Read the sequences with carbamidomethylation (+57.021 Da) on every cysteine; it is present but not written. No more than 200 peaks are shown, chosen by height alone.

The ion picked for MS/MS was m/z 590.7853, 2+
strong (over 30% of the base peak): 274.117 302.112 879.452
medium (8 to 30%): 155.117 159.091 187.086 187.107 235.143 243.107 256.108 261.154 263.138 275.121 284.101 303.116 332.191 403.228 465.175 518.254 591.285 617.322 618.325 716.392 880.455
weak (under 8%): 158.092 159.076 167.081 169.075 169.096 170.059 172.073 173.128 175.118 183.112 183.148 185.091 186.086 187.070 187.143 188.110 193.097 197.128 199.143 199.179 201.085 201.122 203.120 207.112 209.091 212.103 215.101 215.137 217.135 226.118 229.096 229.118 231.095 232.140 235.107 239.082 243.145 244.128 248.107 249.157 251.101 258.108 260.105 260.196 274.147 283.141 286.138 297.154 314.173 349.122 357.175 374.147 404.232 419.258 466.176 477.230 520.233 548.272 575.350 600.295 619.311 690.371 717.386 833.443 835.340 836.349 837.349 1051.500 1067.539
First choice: DWYVVDAANK (confidence 99%)
Calculated monoisotopic mass: 1179.5560 Da
Precursor mass error: +0.0 ppm
Share of listed intensity explained: 70%
Cleavages seen: 7 of 9
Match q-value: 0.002
Measured neutral mass: 1179.556 Da
Peak annotations: 261.154 (y2) | 332.191 (y3) | 403.228 (y4) | 518.254 (y5) | 617.322 (y6) | 716.392 (y7) | 879.452 (y8) | 302.112 (b2) | 465.175 (b3) | 243.145 (y2-H2O) | 244.128 (y2-NH3) | 600.295 (y6-NH3) | 284.101 (b2-H2O) | 274.117 (a2) | 158.092 (int(AN-CO)) | 159.076 (int(DA-CO)) | 186.086 (int(AN)) | 187.070 (int(DA)) | 187.107 (int(VD-CO)) | 199.143 (int(VV)) | 215.101 (int(VD)) | 235.143 (int(YV-CO)) | 258.108 (int(DAA)) | 263.138 (int(YV)) | 286.138 (int(VDA)) | 357.175 (int(VDAA)) | 477.230 (int(YVVD)) | 159.091 (imm(W)) | 188.110 (int(VD-CO)+i) | 275.121 (a2+i) | 303.116 (b2+i) | 404.232 (y4+i) | 466.176 (b3+i) | 618.325 (y6+i) | 880.455 (y8+i)

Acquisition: Enzyme used for proteolysis: trypsin. Source instrument: Q Exactive.